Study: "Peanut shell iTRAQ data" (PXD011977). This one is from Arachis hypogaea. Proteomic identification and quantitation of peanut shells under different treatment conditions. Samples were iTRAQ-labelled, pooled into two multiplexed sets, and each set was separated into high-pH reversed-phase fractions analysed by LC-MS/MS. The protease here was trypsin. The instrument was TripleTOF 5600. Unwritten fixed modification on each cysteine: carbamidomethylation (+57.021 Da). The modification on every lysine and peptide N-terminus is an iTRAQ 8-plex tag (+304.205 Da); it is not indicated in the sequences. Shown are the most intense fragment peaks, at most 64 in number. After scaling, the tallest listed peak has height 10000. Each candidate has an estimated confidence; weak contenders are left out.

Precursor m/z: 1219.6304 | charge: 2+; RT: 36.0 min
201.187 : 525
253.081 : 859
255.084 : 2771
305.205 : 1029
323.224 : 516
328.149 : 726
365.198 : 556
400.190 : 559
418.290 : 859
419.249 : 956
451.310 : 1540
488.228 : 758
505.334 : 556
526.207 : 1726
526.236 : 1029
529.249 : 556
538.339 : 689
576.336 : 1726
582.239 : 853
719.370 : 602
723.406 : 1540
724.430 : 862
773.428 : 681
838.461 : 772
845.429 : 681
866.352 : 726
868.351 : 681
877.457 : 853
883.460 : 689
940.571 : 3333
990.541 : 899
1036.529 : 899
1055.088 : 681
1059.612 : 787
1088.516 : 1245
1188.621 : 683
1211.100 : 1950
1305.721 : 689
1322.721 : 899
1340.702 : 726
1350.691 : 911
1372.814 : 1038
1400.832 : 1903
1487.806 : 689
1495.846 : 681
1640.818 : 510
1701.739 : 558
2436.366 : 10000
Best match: LSNEELHNVFAEWNK (prob. 0.90)
Mods: only the fixed ones; Calculated monoisotopic mass: 2437.2851 Da; Precursor mass error: -15.9 ppm; Share of listed intensity explained: 13%; Protein match: 6-phosphogluconate dehydrogenase, decarboxylating (Ahy_A04g017421, A0A445DAZ1); Protein's organism: Arachis hypogaea; Neutral mass: 2437.246 Da; Order not fixed by the main ion series: N3-E5, H7-V9, A11-N14
Identified fragments:
418.290	b1
451.310	y1
505.334	b2
877.457	b5
990.541	b6
1322.721	b9-H2O
1340.702	b9
1487.806	b10